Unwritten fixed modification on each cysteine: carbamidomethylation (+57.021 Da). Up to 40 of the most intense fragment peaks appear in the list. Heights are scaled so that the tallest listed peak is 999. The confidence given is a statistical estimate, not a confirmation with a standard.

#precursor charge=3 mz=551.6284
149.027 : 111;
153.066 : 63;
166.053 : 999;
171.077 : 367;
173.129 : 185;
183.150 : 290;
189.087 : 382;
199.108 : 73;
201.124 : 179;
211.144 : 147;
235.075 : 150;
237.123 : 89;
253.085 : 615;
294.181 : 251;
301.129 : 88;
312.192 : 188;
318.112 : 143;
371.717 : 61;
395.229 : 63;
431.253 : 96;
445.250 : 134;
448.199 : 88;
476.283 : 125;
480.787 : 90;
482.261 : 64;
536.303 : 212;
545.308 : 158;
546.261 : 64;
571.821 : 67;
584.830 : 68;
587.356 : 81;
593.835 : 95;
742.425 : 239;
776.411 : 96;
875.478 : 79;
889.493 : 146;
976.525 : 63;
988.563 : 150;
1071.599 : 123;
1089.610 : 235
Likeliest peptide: LSLKYHFVTPLTSM(ox), very strong
Chemical formula: C77H121N17O21S | Monoisotopic mass: 1651.8644 Da | Matched intensity: 78% | Cleavages seen: 8 of 13 | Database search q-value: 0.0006 | From protein: Inter-alpha-trypsin inhibitor heavy chain H3 (Itih3, Q61704) | Protein positions: 588-601 | Taxon: Mus musculus | Precursor neutral mass: 1651.863 Da
Peak assignments: 166.053 y1 | 173.129 a2 | 183.150 internal PL-CO | 189.087 y2-CH4SO | 199.108 internal TP | 201.124 b2 | 211.144 internal PL | 235.075 y2-H2O | 253.085 y2 | 294.181 b5-H2O++ | 301.129 internal YH | 312.192 internal TPL | 371.717 b6++ | 445.250 b7++ | 448.199 internal YHF | 536.303 b9-H2O++ | 545.308 b9++ | 546.261 y5-H2O | 584.830 b10-H2O++ | 587.356 b5-H2O | 593.835 b10++ | 742.425 b6 | 889.493 b7 | 988.563 b8 | 1071.599 b9-H2O | 1089.610 b9

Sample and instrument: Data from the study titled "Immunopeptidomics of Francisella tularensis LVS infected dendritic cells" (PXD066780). The peptides were not produced by a protease digestion step. The instrument was Q Exactive.